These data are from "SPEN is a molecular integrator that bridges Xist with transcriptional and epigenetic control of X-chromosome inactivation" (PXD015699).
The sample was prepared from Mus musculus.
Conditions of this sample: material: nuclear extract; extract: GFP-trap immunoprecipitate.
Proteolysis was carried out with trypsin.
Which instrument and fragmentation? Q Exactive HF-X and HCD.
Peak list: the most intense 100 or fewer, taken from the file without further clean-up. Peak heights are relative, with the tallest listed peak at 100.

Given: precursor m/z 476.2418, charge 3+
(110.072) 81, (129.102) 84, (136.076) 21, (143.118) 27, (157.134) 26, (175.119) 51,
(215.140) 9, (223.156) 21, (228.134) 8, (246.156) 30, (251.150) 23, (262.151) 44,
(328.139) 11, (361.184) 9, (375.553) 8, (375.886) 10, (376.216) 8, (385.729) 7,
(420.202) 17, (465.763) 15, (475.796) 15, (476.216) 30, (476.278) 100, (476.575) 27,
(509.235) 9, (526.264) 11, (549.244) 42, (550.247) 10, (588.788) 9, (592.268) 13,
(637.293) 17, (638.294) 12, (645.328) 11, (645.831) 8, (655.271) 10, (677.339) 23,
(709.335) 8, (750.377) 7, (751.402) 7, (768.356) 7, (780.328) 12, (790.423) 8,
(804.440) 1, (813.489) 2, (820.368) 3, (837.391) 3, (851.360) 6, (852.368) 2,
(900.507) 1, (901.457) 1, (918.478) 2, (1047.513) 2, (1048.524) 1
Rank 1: HLEEQLKEMNR
Conf.: 0.99
Mods: none
Share of listed intensity explained: 38%
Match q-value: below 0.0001
Species: Mus musculus
Residues whose order the peaks leave open: M9-N10
What each peak is: 175.119 = y1, 420.202 = y3, 549.244 = y4, 677.339 = y5, 790.423 = y6, 918.478 = y7, 588.788 = y9 2+, 645.328 = y10 2+, 251.150 = b2, 509.235 = b4, 637.293 = b5, 750.377 = b6, 901.457 = y7-NH3, 223.156 = a2, 110.072 = immonium H, 550.247 = y4 isotope, 638.294 = b5 isotope, 645.831 = y10 2+ isotope